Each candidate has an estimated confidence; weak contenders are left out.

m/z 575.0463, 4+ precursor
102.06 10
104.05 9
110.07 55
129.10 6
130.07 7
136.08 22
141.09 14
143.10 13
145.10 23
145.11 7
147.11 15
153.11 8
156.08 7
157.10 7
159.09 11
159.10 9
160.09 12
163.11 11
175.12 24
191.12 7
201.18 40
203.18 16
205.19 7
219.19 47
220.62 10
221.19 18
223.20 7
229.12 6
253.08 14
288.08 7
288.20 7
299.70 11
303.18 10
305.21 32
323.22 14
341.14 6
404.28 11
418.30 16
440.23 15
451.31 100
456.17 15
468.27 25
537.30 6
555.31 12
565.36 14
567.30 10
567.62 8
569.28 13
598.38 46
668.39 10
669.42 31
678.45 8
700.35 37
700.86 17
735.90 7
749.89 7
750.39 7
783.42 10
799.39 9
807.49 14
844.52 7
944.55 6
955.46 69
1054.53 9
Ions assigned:
- 175.12: y1
- 303.18: y3
- 440.23: y4
- 220.62: y4++
- 569.28: y5
- 799.39: y7
- 565.36: b2
- 678.45: b3
- 807.49: b4
- 944.55: b5
- 700.35: b10++
- 749.89: b11++
- 341.14: int(PGGE)
- 456.17: int(PGGED)
- 102.06: immonium E
- 104.05: immonium M
- 110.07: immonium H
- 750.39: b11++ isotope
Candidate: (+304.21)-FLLEHPGGEDVVMEHAGR (confident, 98%)
Modifications: an iTRAQ 8-plex tag on the N-terminus | Formula: C94[13C]7H157N28[15N]O30S | Monoisotopic mass: 2296.1577 Da | Precursor error: -0.7 ppm | Share of listed intensity explained: 25% | Bond coverage: 10 of 17 | Source protein: Cytochrome b5 heme-binding domain-containing protein (C7M84_001179, A0A423TUG4) | Position in protein: 87-104 | Order not shown by the fragments: F1-L2, P6-D10, V12-M13, A16-G17

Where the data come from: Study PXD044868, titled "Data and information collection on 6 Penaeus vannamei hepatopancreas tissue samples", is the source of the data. The sample is from Penaeus vannamei. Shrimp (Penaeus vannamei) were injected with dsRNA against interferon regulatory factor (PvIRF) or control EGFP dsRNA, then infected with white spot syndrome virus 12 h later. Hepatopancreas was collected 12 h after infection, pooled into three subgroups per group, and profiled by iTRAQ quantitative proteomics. Sample conditions: material: hepatopancreas; treatment: white spot syndrome virus infection; time: 12 h post infection. Digestion of the proteins employed trypsin. MS instrument: Q Exactive HF.